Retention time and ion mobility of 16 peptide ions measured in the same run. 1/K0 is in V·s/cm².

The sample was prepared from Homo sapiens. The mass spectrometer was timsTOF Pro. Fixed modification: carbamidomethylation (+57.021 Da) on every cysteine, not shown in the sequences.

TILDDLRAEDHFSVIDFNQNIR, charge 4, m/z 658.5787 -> 1/K0 0.912, RT 88.0 min
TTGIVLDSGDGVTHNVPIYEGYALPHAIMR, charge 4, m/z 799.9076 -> 1/K0 1.083, RT 78.3 min
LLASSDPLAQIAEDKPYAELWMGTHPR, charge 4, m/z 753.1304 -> 1/K0 0.977, RT 86.7 min
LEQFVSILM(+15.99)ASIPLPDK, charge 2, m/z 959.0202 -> 1/K0 1.221, RT 115.6 min
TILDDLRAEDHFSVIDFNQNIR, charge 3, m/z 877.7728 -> 1/K0 0.985, RT 88.0 min
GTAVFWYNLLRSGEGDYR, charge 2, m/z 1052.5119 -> 1/K0 1.195, RT 80.3 min
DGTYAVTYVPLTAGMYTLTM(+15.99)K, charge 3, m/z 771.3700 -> 1/K0 1.020, RT 91.7 min
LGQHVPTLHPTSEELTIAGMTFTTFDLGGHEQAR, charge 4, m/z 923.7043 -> 1/K0 1.069, RT 82.8 min
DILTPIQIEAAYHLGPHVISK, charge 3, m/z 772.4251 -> 1/K0 1.013, RT 80.3 min
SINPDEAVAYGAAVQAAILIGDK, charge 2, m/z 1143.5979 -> 1/K0 1.241, RT 98.0 min
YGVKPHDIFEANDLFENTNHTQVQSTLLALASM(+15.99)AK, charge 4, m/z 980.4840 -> 1/K0 1.169, RT 88.0 min
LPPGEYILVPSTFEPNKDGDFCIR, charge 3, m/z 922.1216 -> 1/K0 1.021, RT 83.9 min
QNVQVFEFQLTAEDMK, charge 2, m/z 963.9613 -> 1/K0 1.157, RT 78.6 min
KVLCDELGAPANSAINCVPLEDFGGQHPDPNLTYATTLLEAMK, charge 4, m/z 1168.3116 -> 1/K0 1.131, RT 99.1 min
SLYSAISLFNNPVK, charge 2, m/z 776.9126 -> 1/K0 1.041, RT 81.9 min
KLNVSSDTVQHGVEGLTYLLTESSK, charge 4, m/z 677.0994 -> 1/K0 0.944, RT 79.9 min